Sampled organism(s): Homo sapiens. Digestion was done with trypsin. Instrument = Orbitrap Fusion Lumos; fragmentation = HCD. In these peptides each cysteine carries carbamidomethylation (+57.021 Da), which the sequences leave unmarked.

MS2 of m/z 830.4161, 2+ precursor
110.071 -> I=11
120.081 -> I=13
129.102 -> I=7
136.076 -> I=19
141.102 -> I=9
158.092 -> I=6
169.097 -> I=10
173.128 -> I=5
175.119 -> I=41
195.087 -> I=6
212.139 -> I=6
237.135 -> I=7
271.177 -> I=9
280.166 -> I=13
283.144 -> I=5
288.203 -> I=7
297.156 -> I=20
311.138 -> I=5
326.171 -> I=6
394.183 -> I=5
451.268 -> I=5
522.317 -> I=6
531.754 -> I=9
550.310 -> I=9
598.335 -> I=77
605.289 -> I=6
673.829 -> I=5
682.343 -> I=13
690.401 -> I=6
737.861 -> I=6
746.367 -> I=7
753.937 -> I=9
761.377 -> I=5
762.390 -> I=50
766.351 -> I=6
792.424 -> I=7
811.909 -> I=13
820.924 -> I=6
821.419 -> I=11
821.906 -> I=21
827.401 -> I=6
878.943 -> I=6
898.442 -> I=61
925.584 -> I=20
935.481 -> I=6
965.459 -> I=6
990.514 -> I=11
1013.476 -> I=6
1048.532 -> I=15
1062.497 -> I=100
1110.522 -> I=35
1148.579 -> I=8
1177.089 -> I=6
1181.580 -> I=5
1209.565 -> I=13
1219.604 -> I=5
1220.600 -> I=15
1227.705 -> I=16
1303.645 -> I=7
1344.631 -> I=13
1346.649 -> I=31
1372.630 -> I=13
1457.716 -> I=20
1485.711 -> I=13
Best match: PAQPRPDAGGDFYLR [99%]
PTMs: none
Monoisotopic mass: 1658.8165 Da
Mass error: +0.7 ppm
Explained intensity: 74%
Backbone bonds with an ion: 10 of 14
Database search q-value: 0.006
Protein match: Forkhead box protein K2 (FOXK2, Q01167)
Protein positions: 100-114
Protein's organism: Homo sapiens
Neutral mass: 1658.818 Da
What each peak is: 175.119 is y1+ | 288.203 is y2+ | 451.268 is y3+ | 598.335 is y4+ | 827.401 is y7+ | 898.442 is y8+ | 1013.476 is y9+ | 1110.522 is y10+ | 682.343 is y12++ | 746.367 is y13++ | 169.097 is b2+ | 297.156 is b3+ | 550.310 is b5+ | 762.390 is b7+ | 1062.497 is b11+ | 531.754 is b11++ | 1209.565 is b12+ | 605.289 is b12++ | 1372.630 is b13+ | 1485.711 is b14+ | 158.092 is y1-NH3+ | 271.177 is y2-NH3+ | 1346.649 is y12-NH3+ | 673.829 is y12-NH3++ | 737.861 is y13-NH3++ | 141.102 is a2+ | 522.317 is a5+ | 1344.631 is a13+ | 1457.716 is a14+ | 821.419 is p-H2O++ | 821.906 is p-NH3++ | 283.144 is internal-FY-CO | 311.138 is internal-FY | 120.081 is F immonium | 136.076 is Y immonium